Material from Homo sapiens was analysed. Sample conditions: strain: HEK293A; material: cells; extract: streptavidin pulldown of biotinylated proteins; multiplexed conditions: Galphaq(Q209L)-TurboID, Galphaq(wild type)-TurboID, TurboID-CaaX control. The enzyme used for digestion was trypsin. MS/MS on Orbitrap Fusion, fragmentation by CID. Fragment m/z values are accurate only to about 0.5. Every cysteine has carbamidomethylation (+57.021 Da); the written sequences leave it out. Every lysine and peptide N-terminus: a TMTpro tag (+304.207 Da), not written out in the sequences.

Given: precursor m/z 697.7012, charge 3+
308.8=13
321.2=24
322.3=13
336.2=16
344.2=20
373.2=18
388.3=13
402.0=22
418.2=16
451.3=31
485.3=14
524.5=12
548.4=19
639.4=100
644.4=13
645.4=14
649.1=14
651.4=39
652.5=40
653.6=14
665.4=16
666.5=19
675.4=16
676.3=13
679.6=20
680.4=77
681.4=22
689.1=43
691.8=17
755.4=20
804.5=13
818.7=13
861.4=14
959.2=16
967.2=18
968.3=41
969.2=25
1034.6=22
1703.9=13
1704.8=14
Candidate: LQEEGWLEGELN[Deamidated]GRR
Est. probability: 95%
Modifications: deamidation on N12
Formula: C84[13C]7H144N24[15N]2O30
Calculated mass: 2090.0717 Da
Precursor error: +4.8 ppm
Intensity explained: 26%
Backbone bonds with an ion: 10 of 14
Protein's organism: Homo sapiens
Observed mass: 2090.082 Da
Residues the ladder does not order: Q2-E3, L7-E8, L11-N12, G13-R14
Peak labels: 308.8: y5(2+), 373.2: y6(2+), 388.3: y3, 402.0: y7(2+), 418.2: b1, 485.3: y4-H2O, 524.5: b6(2+), 644.4: y11(2+), 645.4: b8(2+), 675.4: b3, 691.8: precursor-H2O(3+), 804.5: b4, 861.4: b5, 959.2: b14(2+), 1703.9: b12, 1704.8: b12+i